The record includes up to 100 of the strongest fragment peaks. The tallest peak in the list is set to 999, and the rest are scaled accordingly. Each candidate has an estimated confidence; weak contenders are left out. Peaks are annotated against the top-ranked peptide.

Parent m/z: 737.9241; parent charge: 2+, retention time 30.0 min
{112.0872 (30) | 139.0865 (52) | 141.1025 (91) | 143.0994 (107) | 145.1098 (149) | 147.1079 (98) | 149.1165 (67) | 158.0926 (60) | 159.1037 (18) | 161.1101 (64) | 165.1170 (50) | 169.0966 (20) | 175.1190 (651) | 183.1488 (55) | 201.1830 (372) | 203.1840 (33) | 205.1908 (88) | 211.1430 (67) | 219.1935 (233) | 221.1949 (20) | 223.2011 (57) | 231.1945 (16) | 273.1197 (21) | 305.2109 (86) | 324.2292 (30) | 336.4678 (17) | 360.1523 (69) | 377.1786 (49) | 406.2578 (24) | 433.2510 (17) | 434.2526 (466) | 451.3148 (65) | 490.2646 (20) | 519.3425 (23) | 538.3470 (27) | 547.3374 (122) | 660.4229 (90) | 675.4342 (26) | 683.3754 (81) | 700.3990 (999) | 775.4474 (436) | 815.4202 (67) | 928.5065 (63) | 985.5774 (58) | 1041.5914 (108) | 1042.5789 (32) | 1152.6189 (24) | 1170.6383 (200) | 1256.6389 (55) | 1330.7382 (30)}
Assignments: {"Imm-R-NH3": 112.0872, "y1-NH3": 158.0926, "y1": 175.1190, "int. PI-CO": 183.1488, "int. PI": 211.1430, "y2-NH3": 273.1197, "tag ion": 305.2109, "int. PII": 324.2292, "y3-NH3": 360.1523, "y3": 377.1786, "a1": 406.2578, "b1": 434.2526, "y4": 490.2646, "a2": 519.3425, "b2": 547.3374, "b3": 660.4229, "y6-NH3": 683.3754, "y6": 700.3990, "b4": 775.4474, "y7": 815.4202, "y8": 928.5065, "b6": 985.5774, "y9": 1041.5914}
Possible identities:
* [+304.2054]-ELLDPIISDR	0.99
Modified residues: an iTRAQ 8-plex tag on the N-terminus; Elemental formula: C58[13C]7H111N16[15N]O21; Bond coverage: 7 of 9; Protein: creatine kinase (CKM, A0A3Q1F493); Position in protein: 124-133; Taxon: Acanthochromis polyacanthus; Measured neutral mass: 1473.834 Da

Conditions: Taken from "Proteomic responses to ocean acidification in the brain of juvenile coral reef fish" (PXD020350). organism=Acanthochromis polyacanthus. The sample: material: whole brain; time: juvenile, 5 weeks old; extract: protein, tryptic peptides, SCX fractionated; mixed channels: control and elevated CO2 (short-term, long-term, inter-generational) for sensitive and tolerant parental phenotypes. The protease used was trypsin. The data come from Q Exactive HF.